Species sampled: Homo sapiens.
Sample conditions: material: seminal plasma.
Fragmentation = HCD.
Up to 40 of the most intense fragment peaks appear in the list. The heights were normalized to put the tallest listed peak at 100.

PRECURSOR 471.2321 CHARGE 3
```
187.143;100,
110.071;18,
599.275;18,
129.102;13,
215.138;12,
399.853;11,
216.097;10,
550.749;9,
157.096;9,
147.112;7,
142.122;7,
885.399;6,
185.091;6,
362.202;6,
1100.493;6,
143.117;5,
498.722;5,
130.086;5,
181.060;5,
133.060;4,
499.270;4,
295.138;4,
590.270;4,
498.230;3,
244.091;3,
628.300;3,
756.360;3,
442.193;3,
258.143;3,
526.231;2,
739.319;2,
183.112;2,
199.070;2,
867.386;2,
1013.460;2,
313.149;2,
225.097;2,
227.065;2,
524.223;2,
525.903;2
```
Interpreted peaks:
110.071 → Imm-H
129.102 → y1-H2O
130.086 → y1-NH3
147.112 → y1
157.096 → internal-PS-CO
185.091 → internal-PS
187.143 → a2
215.138 → b2
216.097 → internal-SQ
225.097 → internal-HS
258.143 → y2-NH3
295.138 → internal-PSQ-H2O
313.149 → internal-PSQ
362.202 → y3
399.853 → y10^3+
442.193 → internal-PSQE
498.230 → y8-H2O^2+
498.722 → y8-NH3^2+
550.749 → y9^2+
590.270 → y10-H2O^2+
599.275 → y10^2+
628.300 → y5
756.360 → y6
867.386 → y7-H2O
885.399 → y7
1013.460 → y8
1100.493 → y9
Peptide call: TIPSQEQEHSQK (99%)
PTMs: none | Chemical formula: C58H94N18O23 | Monoisotopic mass: 1410.6739 Da | Precursor error: +0.4 ppm | Bond coverage: 8 of 11 | From protein: Semenogelin-1 (SEMG1, P04279) | Position in protein: 331-342 | Precursor neutral mass: 1410.674 Da